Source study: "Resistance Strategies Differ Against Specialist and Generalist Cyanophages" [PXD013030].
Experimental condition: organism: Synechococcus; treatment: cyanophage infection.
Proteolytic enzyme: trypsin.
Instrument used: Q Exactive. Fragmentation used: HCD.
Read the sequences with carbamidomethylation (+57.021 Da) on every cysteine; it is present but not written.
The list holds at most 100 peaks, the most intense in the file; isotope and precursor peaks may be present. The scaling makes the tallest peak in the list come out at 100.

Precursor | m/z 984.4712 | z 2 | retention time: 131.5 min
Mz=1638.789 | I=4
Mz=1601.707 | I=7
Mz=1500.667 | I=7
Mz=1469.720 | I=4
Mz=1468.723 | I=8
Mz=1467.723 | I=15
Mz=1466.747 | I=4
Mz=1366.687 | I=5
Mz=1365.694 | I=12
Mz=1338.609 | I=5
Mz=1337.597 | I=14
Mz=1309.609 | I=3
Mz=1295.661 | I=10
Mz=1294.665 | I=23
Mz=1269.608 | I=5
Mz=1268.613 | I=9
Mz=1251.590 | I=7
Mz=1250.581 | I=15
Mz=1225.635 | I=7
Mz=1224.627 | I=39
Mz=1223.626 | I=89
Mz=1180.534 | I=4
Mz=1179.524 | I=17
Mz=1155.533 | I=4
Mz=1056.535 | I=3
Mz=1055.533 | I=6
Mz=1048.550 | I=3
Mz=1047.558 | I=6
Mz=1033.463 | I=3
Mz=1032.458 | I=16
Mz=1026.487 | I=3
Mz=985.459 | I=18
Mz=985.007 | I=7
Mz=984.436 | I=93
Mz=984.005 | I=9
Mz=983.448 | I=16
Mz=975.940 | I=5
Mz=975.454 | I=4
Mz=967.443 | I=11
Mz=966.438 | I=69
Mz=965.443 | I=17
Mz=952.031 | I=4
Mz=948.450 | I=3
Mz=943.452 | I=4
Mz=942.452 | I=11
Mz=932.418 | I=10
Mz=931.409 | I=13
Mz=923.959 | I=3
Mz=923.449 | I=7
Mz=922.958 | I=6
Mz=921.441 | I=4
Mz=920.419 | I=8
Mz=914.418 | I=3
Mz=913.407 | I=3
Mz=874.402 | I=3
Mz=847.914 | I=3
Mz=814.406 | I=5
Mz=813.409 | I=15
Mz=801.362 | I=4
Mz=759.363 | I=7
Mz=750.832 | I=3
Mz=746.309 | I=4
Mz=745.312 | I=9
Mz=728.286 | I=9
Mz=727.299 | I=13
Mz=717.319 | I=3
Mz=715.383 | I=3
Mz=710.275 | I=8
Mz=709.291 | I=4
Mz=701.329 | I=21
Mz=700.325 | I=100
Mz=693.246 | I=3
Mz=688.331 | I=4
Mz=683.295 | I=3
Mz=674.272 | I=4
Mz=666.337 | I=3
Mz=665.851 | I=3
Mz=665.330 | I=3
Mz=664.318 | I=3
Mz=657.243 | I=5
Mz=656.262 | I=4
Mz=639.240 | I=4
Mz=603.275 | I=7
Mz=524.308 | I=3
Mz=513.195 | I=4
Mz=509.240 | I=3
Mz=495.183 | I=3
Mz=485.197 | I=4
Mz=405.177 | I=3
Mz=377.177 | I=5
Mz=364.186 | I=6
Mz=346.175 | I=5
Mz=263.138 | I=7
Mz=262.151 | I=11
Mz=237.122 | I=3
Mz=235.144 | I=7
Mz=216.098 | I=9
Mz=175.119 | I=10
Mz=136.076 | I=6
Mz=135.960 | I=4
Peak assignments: 175.119 = y1, 216.098 = b2, 262.151 = y2, 377.177 = y3, 524.308 = int(PALEL), 603.275 = y5, 656.262 = b7-18, 657.243 = b7-17, 674.272 = b7, 683.295 = y6-17, 700.325 = y6, 701.329 = y6 isotope, 717.319 = a8, 727.299 = b8-18, 728.286 = b8-17, 745.312 = b8, 746.309 = b8 isotope, 813.409 = y7, 814.406 = y7 isotope, 913.407 = b10, 914.418 = b10 isotope, 942.452 = y8, 943.452 = y8 isotope, 975.454 = parent-18(2+), 1026.487 = b11, 1055.533 = y9, 1056.535 = y9 isotope, 1155.533 = b12, 1223.626 = y11, 1224.627 = y11 isotope, 1225.635 = y11 2nd isotope, 1268.613 = b13, 1269.608 = b13 isotope, 1294.665 = y12, 1295.661 = y12 isotope, 1365.694 = y13, 1366.687 = y13 isotope, 1466.747 = y14, 1638.789 = y16
Match: SQNN(deam)GTAAPALELPPEDSR
P(correct): 0.99
Modified residues: deamidation on N4 | Monoisotopic mass: 1966.9232 Da | Precursor error: +2.4 ppm | Matched intensity: 47% | Backbone bonds with an ion: 14 of 18 | Neutral mass: 1966.928 Da | Residues whose order the peaks leave open: S1-Q2, N4-G5, P9-A10, P15-E16